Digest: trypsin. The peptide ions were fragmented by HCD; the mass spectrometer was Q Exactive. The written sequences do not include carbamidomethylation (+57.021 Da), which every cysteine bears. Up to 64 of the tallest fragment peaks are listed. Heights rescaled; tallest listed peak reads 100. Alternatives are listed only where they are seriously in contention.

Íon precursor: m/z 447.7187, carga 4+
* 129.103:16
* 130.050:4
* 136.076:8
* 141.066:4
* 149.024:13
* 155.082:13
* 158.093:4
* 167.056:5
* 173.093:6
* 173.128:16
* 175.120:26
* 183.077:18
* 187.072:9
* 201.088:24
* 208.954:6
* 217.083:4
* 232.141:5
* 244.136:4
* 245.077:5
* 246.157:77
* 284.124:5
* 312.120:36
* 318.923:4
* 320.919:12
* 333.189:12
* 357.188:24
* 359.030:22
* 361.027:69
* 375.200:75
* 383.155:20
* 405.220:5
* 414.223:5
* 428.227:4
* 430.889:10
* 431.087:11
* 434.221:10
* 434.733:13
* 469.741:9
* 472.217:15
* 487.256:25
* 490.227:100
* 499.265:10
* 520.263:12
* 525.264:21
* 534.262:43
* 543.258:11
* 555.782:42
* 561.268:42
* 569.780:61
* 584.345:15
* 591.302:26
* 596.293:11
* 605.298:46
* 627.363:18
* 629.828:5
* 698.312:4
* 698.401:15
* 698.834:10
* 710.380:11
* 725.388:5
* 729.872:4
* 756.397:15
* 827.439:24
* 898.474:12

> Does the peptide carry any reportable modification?
None.

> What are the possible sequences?
EAEAEKARAEAAADEAR
Reliability: firm
Next best: none in contention

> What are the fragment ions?
175.120 y1; 246.157 y2; 375.200 y3; 490.227 y4; 561.268 y5; 629.828 y12++; 729.872 y14++; 201.088 b2; 158.093 y1-NH3; 357.188 y3-H2O; 472.217 y4-H2O; 183.077 b2-H2O; 312.120 b3-H2O; 383.155 b4-H2O; 434.221 b8-H2O++; 469.741 b9-H2O++; 534.262 b10-H2O++; 569.780 b11-H2O++; 605.298 b12-H2O++; 173.093 a2; 187.072 internal AD; 217.083 internal DE-CO; 245.077 internal DE; 428.227 internal ARAE

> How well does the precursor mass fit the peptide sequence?
A theoretical m/z of 447.7184 puts the error at +0.6 ppm.

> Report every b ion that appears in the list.
b2.

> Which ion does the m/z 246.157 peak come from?
The ion observed at m/z 246.157 is y2. It represents the last 2 residues (AR), charge 1+.